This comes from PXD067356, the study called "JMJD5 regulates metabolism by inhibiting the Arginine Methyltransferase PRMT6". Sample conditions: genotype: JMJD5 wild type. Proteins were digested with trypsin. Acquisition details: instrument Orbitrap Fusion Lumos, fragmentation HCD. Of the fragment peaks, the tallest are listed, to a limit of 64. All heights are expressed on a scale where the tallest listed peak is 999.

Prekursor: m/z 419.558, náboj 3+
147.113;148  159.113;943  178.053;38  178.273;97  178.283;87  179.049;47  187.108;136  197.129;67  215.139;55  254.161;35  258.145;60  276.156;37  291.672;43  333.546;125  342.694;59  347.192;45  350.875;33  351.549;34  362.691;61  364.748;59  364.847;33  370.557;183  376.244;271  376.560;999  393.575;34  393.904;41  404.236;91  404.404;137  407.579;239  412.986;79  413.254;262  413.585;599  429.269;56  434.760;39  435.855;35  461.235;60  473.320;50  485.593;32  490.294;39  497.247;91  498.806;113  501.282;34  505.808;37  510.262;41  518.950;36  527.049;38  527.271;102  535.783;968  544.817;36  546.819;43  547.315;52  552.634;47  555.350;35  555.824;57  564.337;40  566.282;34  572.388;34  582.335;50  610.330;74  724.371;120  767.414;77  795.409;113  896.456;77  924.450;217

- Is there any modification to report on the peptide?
  Modifications to report: none.

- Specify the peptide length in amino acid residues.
  The peptide has 11 residues.

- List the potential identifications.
  - SVPRDQINAEK, probability 95%

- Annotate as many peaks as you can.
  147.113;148 [y1]  159.113;943 [a2]  178.053;38 [?]  178.273;97 [?]  178.283;87 [?]  179.049;47 [?]  187.108;136 [b2]  197.129;67 [?]  215.139;55 [?]  254.161;35 [?]  258.145;60 [y2-H2O]  276.156;37 [y2]  291.672;43 [?]  333.546;125 [?]  342.694;59 [?]  347.192;45 [y3]  350.875;33 [?]  351.549;34 [?]  362.691;61 [?]  364.748;59 [?]  364.847;33 [?]  370.557;183 [?]  376.244;271 [?]  376.560;999 [?]  393.575;34 [?]  393.904;41 [?]  404.236;91 [?]  404.404;137 [?]  407.579;239 [?]  412.986;79 [?]  413.254;262 [?]  413.585;599 [?]  429.269;56 [?]  434.760;39 [?]  435.855;35 [?]  461.235;60 [y4]  473.320;50 [?]  485.593;32 [?]  490.294;39 [?]  497.247;91 [int(PRDQ)]  498.806;113 [?]  501.282;34 [?]  505.808;37 [?]  510.262;41 [?]  518.950;36 [?]  527.049;38 [?]  527.271;102 [y9-NH3++]  535.783;968 [y9++]  544.817;36 [?]  546.819;43 [?]  547.315;52 [?]  552.634;47 [?]  555.350;35 [?]  555.824;57 [?]  564.337;40 [?]  566.282;34 [?]  572.388;34 [?]  582.335;50 [?]  610.330;74 [int(PRDQI)]  724.371;120 [int(PRDQIN)]  767.414;77 [?]  795.409;113 [?]  896.456;77 [?]  924.450;217 [?]